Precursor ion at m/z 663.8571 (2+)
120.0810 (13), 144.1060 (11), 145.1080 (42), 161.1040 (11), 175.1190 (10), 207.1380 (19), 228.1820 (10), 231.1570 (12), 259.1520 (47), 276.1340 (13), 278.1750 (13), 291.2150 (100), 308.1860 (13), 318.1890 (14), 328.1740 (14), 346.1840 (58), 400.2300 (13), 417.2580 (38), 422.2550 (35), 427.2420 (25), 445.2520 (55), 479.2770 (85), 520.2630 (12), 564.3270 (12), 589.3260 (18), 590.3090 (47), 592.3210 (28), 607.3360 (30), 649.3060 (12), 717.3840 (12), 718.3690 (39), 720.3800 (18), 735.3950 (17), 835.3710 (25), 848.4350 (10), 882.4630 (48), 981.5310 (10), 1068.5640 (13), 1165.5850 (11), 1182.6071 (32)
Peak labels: 291.2150 (y1), 422.2550 (y2), 479.2770 (y3), 607.3360 (y4), 735.3950 (y5), 882.4630 (y6), 981.5310 (y7), 1068.5640 (y8), 259.1520 (b1), 346.1840 (b2), 445.2520 (b3), 592.3210 (b4), 720.3800 (b5), 848.4350 (b6), 589.3260 (y4-H2O), 590.3090 (y4-NH3), 718.3690 (y5-NH3), 328.1740 (b2-H2O), 427.2420 (b3-H2O), 231.1570 (a1), 318.1890 (a2), 417.2580 (a3), 564.3270 (a4), 276.1340 (internal FQ), 120.0810 (imm(F)), 145.1080 (whole tag)
Candidate: [iTRAQ4plex]-NSVFQQGMK[iTRAQ4plex] 99%
Modifications: an iTRAQ 4-plex tag on the N-terminus and an iTRAQ 4-plex tag on K9
Molecular formula: C52[13C]6H95N15[15N]2O16S
Precursor mass error: -0.7 ppm
Explained intensity: 81%
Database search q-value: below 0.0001
Measured neutral mass: 1325.700 Da
Residues whose order the peaks leave open: none

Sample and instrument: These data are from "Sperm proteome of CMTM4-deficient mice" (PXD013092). The sample analysed here came from Mus musculus. Experimental condition: material: sperm; itraq mix: Cmtm4 knockout and wild type. Protease used: trypsin. MS used: Q Exactive.